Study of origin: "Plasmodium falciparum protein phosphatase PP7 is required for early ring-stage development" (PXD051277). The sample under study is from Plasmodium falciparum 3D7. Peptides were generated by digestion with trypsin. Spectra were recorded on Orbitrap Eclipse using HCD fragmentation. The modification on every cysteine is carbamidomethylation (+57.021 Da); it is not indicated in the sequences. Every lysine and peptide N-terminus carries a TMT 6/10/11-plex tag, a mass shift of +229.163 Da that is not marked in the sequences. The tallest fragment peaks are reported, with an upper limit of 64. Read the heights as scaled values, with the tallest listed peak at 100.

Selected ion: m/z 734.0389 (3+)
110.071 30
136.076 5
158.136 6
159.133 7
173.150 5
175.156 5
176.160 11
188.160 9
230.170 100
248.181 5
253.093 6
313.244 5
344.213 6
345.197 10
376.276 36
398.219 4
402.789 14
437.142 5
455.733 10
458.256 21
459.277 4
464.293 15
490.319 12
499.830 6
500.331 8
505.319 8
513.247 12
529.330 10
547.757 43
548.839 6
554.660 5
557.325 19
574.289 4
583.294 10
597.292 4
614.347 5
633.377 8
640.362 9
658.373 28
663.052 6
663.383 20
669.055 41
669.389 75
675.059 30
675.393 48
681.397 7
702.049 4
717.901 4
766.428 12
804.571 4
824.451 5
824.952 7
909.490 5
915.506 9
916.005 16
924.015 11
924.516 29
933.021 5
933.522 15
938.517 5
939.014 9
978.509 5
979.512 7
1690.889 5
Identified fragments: 376.276 y1 +K; 505.319 y2 +E; 633.377 y3 +Q; 909.490 y5 +FE; 345.197 b1 +D; 978.509 y6-H3PO4; 464.293 b4-H3PO4++; 230.170 tag ion
Sequence: DRKS(+79.97)VS(+79.97)FEQEK (0.90)
Theoretical neutral mass: 2199.0947 Da
Explained intensity: 21%
Cleavages seen: 5 of 10
Source protein: Zinc finger protein, putative (PF3D7_1008100, Q8IJW2)
Organism: Plasmodium falciparum
Neutral mass: 2199.095 Da
Residues whose order the peaks leave open: R2-S6, F7-E8